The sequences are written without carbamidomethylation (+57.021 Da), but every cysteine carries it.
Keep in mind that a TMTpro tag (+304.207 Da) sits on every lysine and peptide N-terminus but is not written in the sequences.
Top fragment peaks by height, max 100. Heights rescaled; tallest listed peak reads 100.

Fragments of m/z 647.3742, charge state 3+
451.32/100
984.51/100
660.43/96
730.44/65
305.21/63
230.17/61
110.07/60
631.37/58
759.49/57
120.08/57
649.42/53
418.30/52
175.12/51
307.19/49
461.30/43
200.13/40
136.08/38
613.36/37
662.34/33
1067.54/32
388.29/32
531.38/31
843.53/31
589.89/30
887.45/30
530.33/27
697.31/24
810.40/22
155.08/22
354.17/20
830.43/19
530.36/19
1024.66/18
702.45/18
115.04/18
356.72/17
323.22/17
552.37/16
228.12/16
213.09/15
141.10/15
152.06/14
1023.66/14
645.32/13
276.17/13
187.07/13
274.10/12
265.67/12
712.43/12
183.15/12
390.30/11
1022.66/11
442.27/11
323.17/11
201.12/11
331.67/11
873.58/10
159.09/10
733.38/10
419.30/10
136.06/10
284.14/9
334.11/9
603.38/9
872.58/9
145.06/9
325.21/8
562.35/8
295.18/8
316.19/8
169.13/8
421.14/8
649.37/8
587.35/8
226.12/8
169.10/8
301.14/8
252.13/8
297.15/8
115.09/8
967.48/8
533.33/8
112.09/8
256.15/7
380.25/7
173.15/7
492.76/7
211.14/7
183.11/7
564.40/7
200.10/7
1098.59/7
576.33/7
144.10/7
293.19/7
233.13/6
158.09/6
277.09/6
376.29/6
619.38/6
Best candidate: PQTVILPGPAPWGFR
Reliability: confident, 99%
PTMs: only the fixed ones
Calculated monoisotopic mass: 1939.1004 Da
Error: +0.2 ppm
Matched intensity: 33%
Precursor neutral mass: 1939.101 Da
Annotation: y1 at 175.12, y5 at 662.34, y5^2 at 331.67, y6 at 733.38, y7 at 830.43, y8 at 887.45, y9 at 984.51, y9^2 at 492.76, b2 at 530.33, b3 at 631.37, b4 at 730.44, b5 at 843.53, y1-17 at 158.09, y5-17 at 645.32, y9-17 at 967.48, b3-18 at 613.36, b4-18 at 712.43, a3 at 603.38, a4 at 702.45, internal GPA at 226.12, internal PGP at 252.13, internal PGPA at 323.17, imm R-17 at 112.09, imm F at 120.08, imm W at 159.09, cleaved tag at 305.21

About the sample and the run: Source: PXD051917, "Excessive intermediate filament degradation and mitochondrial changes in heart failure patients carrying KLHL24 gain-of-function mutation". The sample material stems from Homo sapiens. The digest was prepared with trypsin. Tandem mass spectra were obtained on Orbitrap Exploris 480 by means of HCD fragmentation.